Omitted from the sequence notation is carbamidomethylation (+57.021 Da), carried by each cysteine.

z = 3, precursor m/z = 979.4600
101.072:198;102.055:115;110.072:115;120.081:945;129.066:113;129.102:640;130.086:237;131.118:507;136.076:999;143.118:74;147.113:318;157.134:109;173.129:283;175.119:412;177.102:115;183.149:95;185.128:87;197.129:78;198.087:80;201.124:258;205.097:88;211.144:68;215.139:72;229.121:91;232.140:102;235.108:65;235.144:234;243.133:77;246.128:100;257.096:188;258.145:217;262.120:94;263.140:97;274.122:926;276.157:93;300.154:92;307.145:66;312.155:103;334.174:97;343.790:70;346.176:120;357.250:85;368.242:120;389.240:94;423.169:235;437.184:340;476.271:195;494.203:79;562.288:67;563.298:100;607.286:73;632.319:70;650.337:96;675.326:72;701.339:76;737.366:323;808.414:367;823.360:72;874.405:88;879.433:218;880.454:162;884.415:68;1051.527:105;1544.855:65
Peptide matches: {"KEKLCYVALDFEQ(deam)EMATAASSSSLEK": "low", "KEKLCYVALDFEQEMATAASSSSLEK isolated at M+1": "low"}
A deamidated peptide is hard to tell from a heavier isotope of the unmodified one.
Precursor neutral mass: 2935.358 Da
Matched peaks (top candidate):
mz,ion
102.06,imm. E
120.08,imm. F
129.10,y1-H2O
130.09,y1-NH3
136.08,imm. Y
147.11,y1
258.15,b2
276.16,y2
300.15,ALD internal
334.17,YVA internal
389.24,y3
423.17,CYV internal
437.18,LCY internal
476.27,y4
563.30,y5
632.32,y6-H2O
650.34,y6
737.37,y7
1051.53,y11

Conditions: The sample is from Homo sapiens. Sample conditions: strain: HUVEC (primary human umbilical vein endothelial cells); material: endothelial cells; treatment: interleukin 1-beta; extract: nuclear protein fraction; method: label-free DDA, Q Exactive. Method used for fragmentation: HCD.